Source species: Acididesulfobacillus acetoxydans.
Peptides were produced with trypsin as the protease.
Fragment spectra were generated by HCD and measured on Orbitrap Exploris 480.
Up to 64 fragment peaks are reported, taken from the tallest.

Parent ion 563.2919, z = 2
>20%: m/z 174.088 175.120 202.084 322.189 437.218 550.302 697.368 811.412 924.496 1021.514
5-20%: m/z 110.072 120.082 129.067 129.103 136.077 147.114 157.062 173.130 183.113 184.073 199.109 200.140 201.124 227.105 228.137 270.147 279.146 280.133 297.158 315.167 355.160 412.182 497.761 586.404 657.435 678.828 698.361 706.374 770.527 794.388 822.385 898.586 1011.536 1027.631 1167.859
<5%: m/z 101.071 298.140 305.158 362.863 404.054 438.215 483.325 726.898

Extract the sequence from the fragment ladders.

In neutral form, the 2+ precursor at m/z 563.2919 has a mass of 1124.569 Da.

y series (read from the C-terminus; start 19.018, water plus a proton):
y1 175.120: +156.102 = R
y2 322.189: +147.069 = F
y3 437.218: +115.029 = D
y4 550.302: +113.084 = L/I
y5 697.368: +147.066 = F
y6 811.412: +114.044 = N
y7 924.496: +113.084 = L/I
y8 1011.536: +87.040 = S
The gap from the last y ion to the whole peptide (MH+) is 114.04, which corresponds to N

b ions read from the N-terminal end; the starting point is a proton (1.007):
b2 202.084: +201.077 = a gap that may be N + S (this step gives no order)
b3 315.167: +113.083 = L/I

The match is NSLNFLDFR (calculated mass 1124.561 Da). The ladders do not distinguish L from I.

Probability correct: 0.99
Peaks accounted for:
120.08	imm(F)
173.13	int(SL-CO)
174.09	a2
175.12	y1
183.11	int(SL-H2O)
184.07	b2-H2O
200.14	int(LN-CO)
201.12	int(SL)
202.08	b2
228.14	int(LN)
297.16	b3-H2O
298.14	b3-NH3
305.16	y2-NH3
315.17	b3
322.19	y2
412.18	b4-NH3
437.22	y3
497.76	y8-NH3++
550.30	y4
697.37	y5
794.39	y6-NH3
811.41	y6
924.50	y7
1011.54	y8